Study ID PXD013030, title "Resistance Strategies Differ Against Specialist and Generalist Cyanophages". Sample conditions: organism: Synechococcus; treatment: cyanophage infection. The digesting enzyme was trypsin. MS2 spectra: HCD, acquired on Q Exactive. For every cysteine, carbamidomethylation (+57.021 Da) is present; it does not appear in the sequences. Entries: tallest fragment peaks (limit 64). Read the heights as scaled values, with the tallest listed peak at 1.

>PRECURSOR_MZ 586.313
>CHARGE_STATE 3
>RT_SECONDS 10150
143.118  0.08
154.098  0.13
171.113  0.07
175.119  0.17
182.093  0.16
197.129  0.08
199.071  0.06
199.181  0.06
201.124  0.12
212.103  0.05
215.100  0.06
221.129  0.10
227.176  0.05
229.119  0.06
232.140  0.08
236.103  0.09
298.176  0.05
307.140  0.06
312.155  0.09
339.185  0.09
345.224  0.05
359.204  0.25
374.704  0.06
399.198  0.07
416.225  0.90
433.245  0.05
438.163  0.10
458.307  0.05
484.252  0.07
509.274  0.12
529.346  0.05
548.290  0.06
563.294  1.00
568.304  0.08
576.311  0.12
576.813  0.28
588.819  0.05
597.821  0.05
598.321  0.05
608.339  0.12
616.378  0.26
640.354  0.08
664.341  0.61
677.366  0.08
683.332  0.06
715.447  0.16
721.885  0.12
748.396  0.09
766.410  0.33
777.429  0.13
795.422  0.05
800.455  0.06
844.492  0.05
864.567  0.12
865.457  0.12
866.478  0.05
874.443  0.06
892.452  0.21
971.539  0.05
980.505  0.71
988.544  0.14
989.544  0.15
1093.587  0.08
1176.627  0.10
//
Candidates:
1) VPTPNVSAVDLTFGPSR: 99%
Share of listed intensity explained: 60%
Bond coverage: 12 of 16
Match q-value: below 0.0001
Neutral mass: 1755.917 Da
Order not shown by the fragments: V1-P2, P4-N5, S7-A8, P15-S16
Annotation:
| m/z | ion |
|---|---|
| 143.118 | int. AV-28 |
| 171.113 | int. AV |
| 175.119 | y1 |
| 197.129 | b2 |
| 201.124 | int. DL-28 |
| 212.103 | int. PN |
| 229.119 | int. DL |
| 298.176 | b3 |
| 359.204 | y3 |
| 399.198 | y4-17 |
| 416.225 | y4 |
| 509.274 | b5 |
| 563.294 | y5 |
| 608.339 | b6 |
| 664.341 | y6 |
| 677.366 | b7-18 |
| 748.396 | b8-18 |
| 766.410 | b8 |
| 777.429 | y7 |
| 874.443 | y8-18 |
| 892.452 | y8 |
| 980.505 | b10 |
| 1093.587 | b11 |
| 1176.627 | b12-18 |